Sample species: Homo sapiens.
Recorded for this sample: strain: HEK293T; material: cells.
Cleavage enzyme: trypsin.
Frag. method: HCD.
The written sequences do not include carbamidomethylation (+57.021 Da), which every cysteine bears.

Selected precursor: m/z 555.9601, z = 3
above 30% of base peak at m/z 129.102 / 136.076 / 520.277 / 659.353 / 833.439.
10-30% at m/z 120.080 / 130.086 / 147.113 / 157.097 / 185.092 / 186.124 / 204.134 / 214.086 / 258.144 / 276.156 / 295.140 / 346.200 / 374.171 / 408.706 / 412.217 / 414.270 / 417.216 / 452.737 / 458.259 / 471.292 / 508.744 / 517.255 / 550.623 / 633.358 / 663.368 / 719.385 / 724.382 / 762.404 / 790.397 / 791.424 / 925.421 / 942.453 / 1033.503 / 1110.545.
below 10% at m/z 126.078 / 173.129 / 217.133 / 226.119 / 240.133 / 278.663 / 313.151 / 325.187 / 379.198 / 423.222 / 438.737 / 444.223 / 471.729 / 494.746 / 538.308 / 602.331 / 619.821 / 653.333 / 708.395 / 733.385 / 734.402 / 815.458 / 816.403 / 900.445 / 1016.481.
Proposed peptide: KRGVDYNAEIPFEK - very strong, 99%
Mods: none
Elemental formula: C75H116N20O23
Calculated monoisotopic mass: 1664.8522 Da
Share of listed intensity explained: 53%
Bonds covered: 9 of 13
From protein: Cell division cycle 5-like protein (CDC5L, Q99459)
Protein positions: 205-218
Organism: Homo sapiens
Measured neutral mass: 1664.858 Da
Order not fixed by the main ion series: K1-D5
Explained peaks: 147.113: y1, 276.156: y2, 423.222: y3, 520.277: y4, 633.358: y5, 762.404: y6, 1110.545: y9, 278.663: b5++, 719.385: b6, 417.216: b7++, 452.737: b8++, 1033.503: b9, 517.255: b9++, 129.102: y1-H2O, 130.086: y1-NH3, 258.144: y2-H2O, 538.308: b5-H2O, 816.403: b7-NH3, 408.706: b7-NH3++, 444.223: b8-NH3++, 1016.481: b9-NH3, 508.744: b9-NH3++, 833.439: p++, 157.097: int GV, 374.171: int PFE, 120.080: imm F, 136.076: imm Y